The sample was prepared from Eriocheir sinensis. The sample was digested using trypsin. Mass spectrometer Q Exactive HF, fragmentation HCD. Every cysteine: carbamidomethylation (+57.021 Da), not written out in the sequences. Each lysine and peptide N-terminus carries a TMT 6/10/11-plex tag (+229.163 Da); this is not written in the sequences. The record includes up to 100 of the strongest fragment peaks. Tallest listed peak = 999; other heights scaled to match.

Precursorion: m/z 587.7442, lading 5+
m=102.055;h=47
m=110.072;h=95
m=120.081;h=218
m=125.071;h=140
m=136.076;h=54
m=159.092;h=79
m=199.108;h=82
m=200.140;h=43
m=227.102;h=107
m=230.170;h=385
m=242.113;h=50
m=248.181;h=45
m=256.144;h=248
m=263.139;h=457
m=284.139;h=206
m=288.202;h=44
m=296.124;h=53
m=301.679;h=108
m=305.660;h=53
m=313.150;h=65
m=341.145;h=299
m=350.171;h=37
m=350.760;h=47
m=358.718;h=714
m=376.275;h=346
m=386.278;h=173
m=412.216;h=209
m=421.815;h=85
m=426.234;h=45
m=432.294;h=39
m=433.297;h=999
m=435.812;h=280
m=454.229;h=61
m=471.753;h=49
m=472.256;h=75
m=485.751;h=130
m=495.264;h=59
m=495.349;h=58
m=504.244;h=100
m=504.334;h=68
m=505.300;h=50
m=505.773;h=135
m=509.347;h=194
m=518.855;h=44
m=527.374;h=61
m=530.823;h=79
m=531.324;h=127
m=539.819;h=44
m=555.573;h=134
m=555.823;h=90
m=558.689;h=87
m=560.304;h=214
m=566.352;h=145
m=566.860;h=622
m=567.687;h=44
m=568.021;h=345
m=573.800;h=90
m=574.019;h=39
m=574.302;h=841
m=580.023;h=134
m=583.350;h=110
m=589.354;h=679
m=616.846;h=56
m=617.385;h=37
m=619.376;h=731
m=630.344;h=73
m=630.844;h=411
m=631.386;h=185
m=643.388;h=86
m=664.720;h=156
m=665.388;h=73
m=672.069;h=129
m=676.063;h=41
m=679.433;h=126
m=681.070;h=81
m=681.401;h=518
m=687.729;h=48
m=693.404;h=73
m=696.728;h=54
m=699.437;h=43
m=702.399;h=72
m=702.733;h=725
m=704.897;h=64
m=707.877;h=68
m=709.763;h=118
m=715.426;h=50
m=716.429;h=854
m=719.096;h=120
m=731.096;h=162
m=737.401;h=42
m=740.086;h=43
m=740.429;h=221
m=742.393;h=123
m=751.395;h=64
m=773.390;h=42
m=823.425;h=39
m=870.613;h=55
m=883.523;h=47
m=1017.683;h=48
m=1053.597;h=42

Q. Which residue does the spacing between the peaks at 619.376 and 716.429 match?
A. The gap is 97.053, which matches proline (P), residue mass 97.053.

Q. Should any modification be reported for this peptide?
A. Yes. Reportable: deamidation on N6 and oxidation on M8.

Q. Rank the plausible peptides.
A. KIAVFN(+0.98)EM(+15.99)KPENIPWGK
Probability: 99%

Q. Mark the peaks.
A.
- 376.275: y1+
- 433.297: y2+
- 619.376: y3+
- 716.429: y4+
- 358.718: y4++
- 350.760: b2++
- 386.278: b3++
- 870.613: b4+
- 435.812: b4++
- 1017.683: b5+
- 509.347: b5++
- 566.860: b6++
- 631.386: b7++
- 704.897: b8++
- 883.523: b9++
- 589.354: b9+++
- 664.720: b11+++
- 1053.597: b12++
- 702.733: b12+++
- 740.429: b13+++
- 301.679: y3-NH3++
- 199.108: PE-CO internal
- 227.102: PE internal
- 256.144: PW-CO internal
- 284.139: PW internal
- 341.145: PEN internal
- 454.229: PENI internal
- 505.300: M(+15.99)K internal
- 102.055: E immonium
- 120.081: F immonium
- 159.092: W immonium
- 230.170: whole tag

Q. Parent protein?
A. Glyceraldehyde-3-phosphate dehydrogenase (D7RF64), residues 70 to 86.